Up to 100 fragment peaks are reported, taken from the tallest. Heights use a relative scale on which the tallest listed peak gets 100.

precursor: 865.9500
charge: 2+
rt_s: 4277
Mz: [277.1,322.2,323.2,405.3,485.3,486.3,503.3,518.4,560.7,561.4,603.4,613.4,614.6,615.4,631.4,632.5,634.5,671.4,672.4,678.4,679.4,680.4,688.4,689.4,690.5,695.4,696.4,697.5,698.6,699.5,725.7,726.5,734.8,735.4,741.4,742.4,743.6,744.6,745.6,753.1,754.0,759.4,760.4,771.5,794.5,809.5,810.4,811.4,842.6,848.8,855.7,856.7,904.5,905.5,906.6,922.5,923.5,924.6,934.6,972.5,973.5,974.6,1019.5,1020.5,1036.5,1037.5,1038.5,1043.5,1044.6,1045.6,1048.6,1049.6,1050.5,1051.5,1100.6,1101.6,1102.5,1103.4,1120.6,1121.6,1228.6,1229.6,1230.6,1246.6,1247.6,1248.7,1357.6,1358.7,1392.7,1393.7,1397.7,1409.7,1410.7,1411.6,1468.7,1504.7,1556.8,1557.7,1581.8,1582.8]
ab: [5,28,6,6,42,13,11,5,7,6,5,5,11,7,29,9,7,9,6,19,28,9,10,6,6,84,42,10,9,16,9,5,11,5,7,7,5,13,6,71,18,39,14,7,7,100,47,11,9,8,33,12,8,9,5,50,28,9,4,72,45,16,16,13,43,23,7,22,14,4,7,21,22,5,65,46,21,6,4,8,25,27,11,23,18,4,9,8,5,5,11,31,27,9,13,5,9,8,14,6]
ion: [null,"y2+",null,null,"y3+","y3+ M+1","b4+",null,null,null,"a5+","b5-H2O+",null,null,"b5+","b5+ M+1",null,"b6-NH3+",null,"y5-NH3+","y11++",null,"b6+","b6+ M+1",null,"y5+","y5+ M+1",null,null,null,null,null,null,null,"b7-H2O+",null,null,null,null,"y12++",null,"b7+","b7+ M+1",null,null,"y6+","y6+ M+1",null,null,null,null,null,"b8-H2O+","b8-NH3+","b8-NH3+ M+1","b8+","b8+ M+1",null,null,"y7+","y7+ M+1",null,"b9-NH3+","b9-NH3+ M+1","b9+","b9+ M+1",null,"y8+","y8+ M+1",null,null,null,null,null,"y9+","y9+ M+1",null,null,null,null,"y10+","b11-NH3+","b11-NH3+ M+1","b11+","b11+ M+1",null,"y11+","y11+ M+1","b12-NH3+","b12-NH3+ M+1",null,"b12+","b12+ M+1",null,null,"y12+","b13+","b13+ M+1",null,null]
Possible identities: {"ILFEQGAYNPLYFR": "firm"}
Modified residues: none
Monoisotopic mass: 1729.8828 Da
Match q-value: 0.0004
Precursor neutral mass: 1729.885 Da
Order taken from the database: P10-L11

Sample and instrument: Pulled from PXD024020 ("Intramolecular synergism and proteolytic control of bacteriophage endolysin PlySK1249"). Species listed for the study: Streptococcus agalactiae FSL S3-026 and Streptococcus dysgalactiae subsp. equisimilis SK1249. The digestion used trypsin. MS2 resolution: low (0.5 m/z tolerance).